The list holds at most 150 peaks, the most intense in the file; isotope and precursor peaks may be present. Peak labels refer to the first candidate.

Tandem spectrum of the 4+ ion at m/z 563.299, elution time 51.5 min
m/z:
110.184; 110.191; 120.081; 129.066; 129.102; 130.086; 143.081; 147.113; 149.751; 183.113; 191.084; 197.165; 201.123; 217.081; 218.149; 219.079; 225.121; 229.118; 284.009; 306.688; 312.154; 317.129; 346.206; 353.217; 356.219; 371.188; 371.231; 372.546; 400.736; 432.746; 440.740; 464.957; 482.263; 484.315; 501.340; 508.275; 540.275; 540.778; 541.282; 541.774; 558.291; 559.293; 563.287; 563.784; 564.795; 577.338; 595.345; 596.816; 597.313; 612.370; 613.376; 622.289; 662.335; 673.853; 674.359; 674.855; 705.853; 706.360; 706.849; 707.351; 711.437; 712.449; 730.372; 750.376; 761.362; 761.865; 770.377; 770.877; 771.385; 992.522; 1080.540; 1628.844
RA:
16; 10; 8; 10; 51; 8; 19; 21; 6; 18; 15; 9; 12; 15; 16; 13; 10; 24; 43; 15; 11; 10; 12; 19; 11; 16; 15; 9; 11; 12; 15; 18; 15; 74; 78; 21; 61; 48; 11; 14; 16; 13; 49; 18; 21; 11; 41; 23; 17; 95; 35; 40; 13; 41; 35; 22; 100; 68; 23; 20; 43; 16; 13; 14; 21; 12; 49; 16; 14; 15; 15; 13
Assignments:
y1-H2O: 129.10
y1-NH3: 130.09
y1: 147.11
int. SM-CO: 191.08
y2-NH3: 201.12
int. ES: 217.08
y2: 218.15
int. SM: 219.08
int. VE: 229.12
b5²⁺: 306.69
y3: 346.21
b3-H2O: 353.22
b6²⁺: 356.22
b3: 371.23
b4: 484.32
y9-CH4SO²⁺: 508.28
y9²⁺: 540.28
y9²⁺ 13C: 540.78
y9²⁺ 13C2: 541.28
y5-CH4SO: 558.29
b5-NH3: 595.35
y10²⁺: 596.82
y10²⁺ 13C: 597.31
b5: 612.37
b5 13C: 613.38
y5: 622.29
y11²⁺: 662.34
y12-CH4SO²⁺: 673.85
y12-CH4SO²⁺ 13C: 674.36
y12-CH4SO²⁺ 13C2: 674.86
y12²⁺: 705.85
y12²⁺ 13C: 706.36
b6: 711.44
y6: 750.38
y13-H2O²⁺: 761.36
y13-H2O²⁺ 13C: 761.87
y13²⁺: 770.38
y13²⁺ 13C: 770.88
y13²⁺ 13C2: 771.39
y8: 992.52
Top hit: KLELQVESMLSEIKM[Oxidation]EQAK, confident
Modifications: oxidation on M15; Formula: C96H168N24O33S2; Calculated monoisotopic mass: 2249.1647 Da; Share of listed intensity explained: 68%; Bond coverage: 14 of 18; Source protein: Optineurin (OPTN, Q96CV9)

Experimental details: organism=Homo sapiens. Proteolysis was carried out with trypsin. How were the ions fragmented? By HCD.